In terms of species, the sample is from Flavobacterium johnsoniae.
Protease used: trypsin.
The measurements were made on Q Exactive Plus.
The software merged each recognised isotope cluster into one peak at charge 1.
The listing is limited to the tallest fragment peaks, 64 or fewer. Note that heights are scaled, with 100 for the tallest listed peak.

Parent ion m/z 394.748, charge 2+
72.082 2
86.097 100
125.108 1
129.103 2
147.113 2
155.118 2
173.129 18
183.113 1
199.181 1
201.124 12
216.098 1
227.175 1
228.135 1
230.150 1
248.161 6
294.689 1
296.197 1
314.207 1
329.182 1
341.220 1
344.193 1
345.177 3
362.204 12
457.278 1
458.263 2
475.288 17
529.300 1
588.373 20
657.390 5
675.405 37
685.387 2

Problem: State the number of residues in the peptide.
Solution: Peptide length = 7 residues.

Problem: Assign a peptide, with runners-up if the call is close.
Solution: LSILNTK (secure)

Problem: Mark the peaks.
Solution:
147.113  y1
248.161  y2
362.204  y3
475.288  y4
588.373  y5
294.689  y5^2
675.405  y6
201.124  b2
314.207  b3
129.103  y1-18
230.150  y2-18
344.193  y3-18
345.177  y3-17
457.278  y4-18
458.263  y4-17
657.390  y6-18
183.113  b2-18
296.197  b3-18
173.129  a2
199.181  internal-IL-28
216.098  internal-NT
227.175  internal-IL
228.135  internal-LN
329.182  internal-LNT
341.220  internal-ILN
86.097  imm L/I

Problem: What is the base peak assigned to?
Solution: Peak at m/z 86.097, assigned imm L/I: the immonium ion of leucine or isoleucine.

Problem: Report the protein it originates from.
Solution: Chromosome partitioning protein ParA (SAMN05444388_10241, A0A1M6XSP6), residues 169 to 175.

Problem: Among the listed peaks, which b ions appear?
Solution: b2 and b3.